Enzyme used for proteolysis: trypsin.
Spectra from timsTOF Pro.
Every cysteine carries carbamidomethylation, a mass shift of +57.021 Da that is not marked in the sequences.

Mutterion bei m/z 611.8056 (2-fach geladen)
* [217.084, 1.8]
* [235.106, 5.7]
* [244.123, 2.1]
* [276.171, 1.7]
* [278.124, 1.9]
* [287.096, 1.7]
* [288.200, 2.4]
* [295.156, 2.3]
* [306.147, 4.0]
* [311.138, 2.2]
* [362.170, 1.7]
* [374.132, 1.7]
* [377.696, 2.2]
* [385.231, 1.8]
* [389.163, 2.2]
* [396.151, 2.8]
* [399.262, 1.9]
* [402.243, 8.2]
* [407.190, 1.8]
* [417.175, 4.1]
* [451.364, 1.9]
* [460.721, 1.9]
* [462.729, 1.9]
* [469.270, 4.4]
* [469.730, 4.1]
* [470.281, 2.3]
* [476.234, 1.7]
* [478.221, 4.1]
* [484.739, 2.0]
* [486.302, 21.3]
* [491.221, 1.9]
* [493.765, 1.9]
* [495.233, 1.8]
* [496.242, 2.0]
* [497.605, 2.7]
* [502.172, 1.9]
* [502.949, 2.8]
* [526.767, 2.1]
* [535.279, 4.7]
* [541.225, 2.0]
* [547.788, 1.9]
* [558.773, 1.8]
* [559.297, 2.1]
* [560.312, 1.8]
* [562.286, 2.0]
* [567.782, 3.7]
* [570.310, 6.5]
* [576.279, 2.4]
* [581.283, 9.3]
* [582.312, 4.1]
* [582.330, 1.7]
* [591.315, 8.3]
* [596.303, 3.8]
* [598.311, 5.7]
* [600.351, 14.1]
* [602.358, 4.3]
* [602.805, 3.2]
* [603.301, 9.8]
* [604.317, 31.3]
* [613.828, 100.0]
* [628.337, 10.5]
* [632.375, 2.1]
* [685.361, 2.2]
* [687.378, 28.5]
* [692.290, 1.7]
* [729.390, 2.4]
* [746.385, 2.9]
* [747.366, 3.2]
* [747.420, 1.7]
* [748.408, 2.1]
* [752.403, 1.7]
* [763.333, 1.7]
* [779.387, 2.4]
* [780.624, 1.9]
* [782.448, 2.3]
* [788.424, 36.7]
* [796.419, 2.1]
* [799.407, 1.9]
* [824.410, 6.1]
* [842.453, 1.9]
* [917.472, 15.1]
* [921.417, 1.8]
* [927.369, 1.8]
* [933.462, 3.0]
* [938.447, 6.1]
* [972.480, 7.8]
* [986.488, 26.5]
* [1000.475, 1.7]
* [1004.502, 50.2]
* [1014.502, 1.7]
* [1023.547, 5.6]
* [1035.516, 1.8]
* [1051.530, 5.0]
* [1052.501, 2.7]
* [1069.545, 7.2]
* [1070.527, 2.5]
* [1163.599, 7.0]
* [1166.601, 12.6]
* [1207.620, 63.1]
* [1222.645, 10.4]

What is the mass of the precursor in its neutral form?
Computed: 1221.597 Da. Method: (m/z − 1.00728) × 2.

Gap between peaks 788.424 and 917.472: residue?
A gap of 129.048 fits glutamate (E), residue mass 129.043.

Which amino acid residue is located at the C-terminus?
R (arginine).

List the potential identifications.
AFSETSNPITR (prob. 0.99)

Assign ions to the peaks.
y2 at 276.171 | y4 at 486.302 | y5 at 600.351 | y6 at 687.378 | y7 at 788.424 | y8 at 917.472 | y9 at 1004.502 | y10 2+ at 576.279 | b3 at 306.147 | y4-NH3 at 469.270 | y5-H2O at 582.330 | y9-H2O at 986.488 | y10-NH3 2+ at 567.782 | b4-H2O at 417.175 | precursor-H2O 2+ at 602.805 | precursor-NH3 2+ at 603.301

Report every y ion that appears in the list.
y2, y4, y5, y6, y7, y8, y9 and y10.

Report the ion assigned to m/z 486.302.
You are looking at y4 at m/z 486.302, which corresponds to the last 4 residues (PITR), charge 1+.